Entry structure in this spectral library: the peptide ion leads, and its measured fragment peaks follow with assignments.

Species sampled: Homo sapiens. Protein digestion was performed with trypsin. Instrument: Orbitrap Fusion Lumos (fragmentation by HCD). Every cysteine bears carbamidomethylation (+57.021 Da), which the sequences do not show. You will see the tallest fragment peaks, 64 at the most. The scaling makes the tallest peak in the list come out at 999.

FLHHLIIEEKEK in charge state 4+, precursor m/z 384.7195
129.1019 743 y1-18
130.0859 287 y1-17
136.0754 420
147.1125 413 y1
155.1178 115
166.1133 244
175.1185 224
199.1800 195
201.1230 196
219.1160 160
223.1549 137
229.1181 151
230.0763 102
233.1644 390 a2
234.1445 175
237.1526 218
240.1340 334
251.1499 427
253.1003 343
258.1445 432 y2-18
260.1963 146
275.1246 271
276.1548 127 y2
293.6945 204
319.1112 120
331.1972 730
331.2193 143
340.6771 420
352.7204 537
369.1768 131 internal EEK-18
370.1987 345
387.1879 110 internal EEK
388.2096 755 y6^2+
398.2188 120 b3
402.9639 134
404.2498 242 y3
406.1975 999
410.1744 908
416.2043 135
436.2323 110
437.2327 162
441.2640 141
442.2289 119
445.2448 161
462.7395 571
473.2981 104
498.2195 132
501.2930 637 y8^2+
515.2809 168 y4-18
516.2305 114 internal EEKE
520.2530 312
522.3280 242
533.2929 250 y4
535.2757 128 b4
569.8279 158 y9^2+
605.3046 100
614.3769 396
631.3812 220
644.3251 331 y5-18
648.3617 260 b5
662.3351 710 y5
663.3295 182
775.4193 567 y6
888.5024 210 y7
Assignment confidence: firm

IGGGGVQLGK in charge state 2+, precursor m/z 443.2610
106.0496 14
112.0755 13
120.0804 26
126.0909 510
129.1018 91 y1-18
130.0859 22 y1-17
136.0753 15
141.1019 19
147.1124 52 y1
157.1331 22
175.1183 21
181.5306 25
183.1125 23
185.1282 17
186.1235 21 y2-18
199.1074 21
200.1391 16 a3
204.1338 74 y2
211.1071 46
227.1026 11
228.1338 150 b3
239.0944 64
240.1334 12
254.1861 11
256.1286 22
268.1276 12
285.1552 65 b4
299.0613 12
317.2180 28 y3
342.1768 55 b5
351.1776 34
370.2078 33
374.2394 100
386.6972 19
390.2454 22
390.7521 45
410.2395 15
414.7506 83
422.7052 13
425.7422 45
427.2658 52 y4-18
434.2143 40
455.2601 48
484.2866 12
494.2711 16
512.2827 28
532.2482 13
544.3462 27 y5
554.2787 39
569.3051 12 b7
601.3665 93 y6
633.2801 20
634.3890 13
640.3776 46
645.3313 23
658.3878 999 y7
682.3892 15 b8
701.3478 70
707.4445 49
733.3726 12
739.4085 29 b9
772.3858 41
786.4109 32
862.4114 12
Assignment confidence: firm